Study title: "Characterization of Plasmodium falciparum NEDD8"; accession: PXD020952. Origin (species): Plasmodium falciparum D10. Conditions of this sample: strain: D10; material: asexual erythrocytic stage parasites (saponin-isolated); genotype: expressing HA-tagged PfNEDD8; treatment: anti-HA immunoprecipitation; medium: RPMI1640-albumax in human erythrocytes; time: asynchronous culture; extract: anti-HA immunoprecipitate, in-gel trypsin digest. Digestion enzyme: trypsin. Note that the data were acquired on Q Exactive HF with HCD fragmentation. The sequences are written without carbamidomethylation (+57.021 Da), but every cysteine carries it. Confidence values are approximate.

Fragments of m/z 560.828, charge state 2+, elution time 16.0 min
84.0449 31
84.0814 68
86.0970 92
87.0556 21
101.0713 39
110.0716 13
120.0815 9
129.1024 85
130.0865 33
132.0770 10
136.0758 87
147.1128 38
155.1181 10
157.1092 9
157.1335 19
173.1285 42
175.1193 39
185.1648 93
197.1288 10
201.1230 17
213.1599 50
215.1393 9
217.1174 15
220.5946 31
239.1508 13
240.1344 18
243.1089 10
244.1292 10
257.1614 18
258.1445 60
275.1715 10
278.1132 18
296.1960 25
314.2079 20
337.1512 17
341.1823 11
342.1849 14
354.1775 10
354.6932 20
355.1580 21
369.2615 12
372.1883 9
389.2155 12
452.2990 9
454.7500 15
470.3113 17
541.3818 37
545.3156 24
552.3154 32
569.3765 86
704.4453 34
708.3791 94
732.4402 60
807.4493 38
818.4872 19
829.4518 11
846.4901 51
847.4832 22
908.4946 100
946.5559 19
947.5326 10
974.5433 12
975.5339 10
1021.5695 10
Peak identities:
175.1193 → y1
545.3156 → y4
708.3791 → y5
354.6932 → y5²⁺
807.4493 → y6
908.4946 → y7
454.7500 → y7²⁺
213.1599 → b2
314.2079 → b3
157.1092 → y1-H2O
296.1960 → b3-H2O
185.1648 → a2
552.3154 → precursor-NH3²⁺
84.0449 → imm Q-NH3
84.0814 → imm K-NH3
86.0970 → imm L/I
87.0556 → imm N
101.0713 → imm Q
136.0758 → imm Y
Ranked matches:
#1 VLTVYNQKR	very high, 99%
Mods: none
Theoretical neutral mass: 1119.6400 Da
Intensity explained: 47%
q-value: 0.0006
Order not shown by the fragments: V1-L2, N6-K8